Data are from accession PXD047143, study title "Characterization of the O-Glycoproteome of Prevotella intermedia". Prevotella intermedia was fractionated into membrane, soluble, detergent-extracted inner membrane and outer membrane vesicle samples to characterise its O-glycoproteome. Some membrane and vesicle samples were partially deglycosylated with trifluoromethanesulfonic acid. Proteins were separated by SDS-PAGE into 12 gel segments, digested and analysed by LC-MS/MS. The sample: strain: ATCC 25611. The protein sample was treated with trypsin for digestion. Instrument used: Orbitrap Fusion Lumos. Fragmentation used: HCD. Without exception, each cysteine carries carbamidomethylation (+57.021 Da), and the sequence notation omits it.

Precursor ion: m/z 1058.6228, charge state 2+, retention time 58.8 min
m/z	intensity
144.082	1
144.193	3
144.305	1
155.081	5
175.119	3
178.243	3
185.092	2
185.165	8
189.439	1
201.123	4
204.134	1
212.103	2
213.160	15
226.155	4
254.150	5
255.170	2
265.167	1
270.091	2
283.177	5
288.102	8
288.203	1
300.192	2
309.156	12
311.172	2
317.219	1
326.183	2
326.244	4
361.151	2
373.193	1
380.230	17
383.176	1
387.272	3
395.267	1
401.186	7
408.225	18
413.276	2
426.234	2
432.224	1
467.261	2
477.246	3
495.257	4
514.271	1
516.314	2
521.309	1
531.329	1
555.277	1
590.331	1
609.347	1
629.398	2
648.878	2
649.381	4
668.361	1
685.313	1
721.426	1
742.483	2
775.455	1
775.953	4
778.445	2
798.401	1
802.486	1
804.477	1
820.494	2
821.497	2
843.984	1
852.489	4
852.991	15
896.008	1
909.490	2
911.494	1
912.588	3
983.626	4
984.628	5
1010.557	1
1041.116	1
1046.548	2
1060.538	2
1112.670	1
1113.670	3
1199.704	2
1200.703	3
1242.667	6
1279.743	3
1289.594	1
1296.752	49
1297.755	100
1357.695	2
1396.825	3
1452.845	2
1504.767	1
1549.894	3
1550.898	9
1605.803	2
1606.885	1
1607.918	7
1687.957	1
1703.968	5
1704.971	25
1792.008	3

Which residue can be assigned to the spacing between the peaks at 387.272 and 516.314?
Measured gap 129.042 versus residue mass 129.043: a match to glutamate (E).

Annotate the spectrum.
y1 = 175.119; a2 = 185.165; internal-GPG = 212.103; b2 = 213.160; internal-PGV = 254.150; y2 = 288.203; internal-VLS = 300.192; internal-PGPG = 309.156; internal-GPGV = 311.172; b3 = 326.244; y3 = 387.272; b4-H2O = 395.267; internal-PGPGV = 408.225; b4 = 413.276; y4 = 516.314; internal-PSEAGL = 555.277; y5 = 629.398; y12^2 = 648.878; b8 = 721.426; y6 = 742.483; y15^2 = 775.455; b9-H2O = 802.486; b9 = 820.494; b9 isotope = 821.497; y17^2 = 852.489; y18^2 = 896.008; y8 = 912.588; y9 = 983.626; y9 isotope = 984.628; y10 = 1112.670; y11 = 1199.704; y11 isotope = 1200.703; y12 = 1296.752; y14 = 1452.845; y15 = 1549.894; y17 = 1703.968

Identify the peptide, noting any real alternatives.
IVLSPGPGVPSEAGLLLEVIR
How sure: confident
Competing matches: -

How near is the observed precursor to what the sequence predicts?
Theoretical m/z 1058.6224; mass error +0.3 ppm.

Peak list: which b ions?
b2, b3, b4, b8 and b9.

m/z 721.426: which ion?
Peak m/z 721.426 -> b8: the first 8 residues (IVLSPGPG), charge 1+.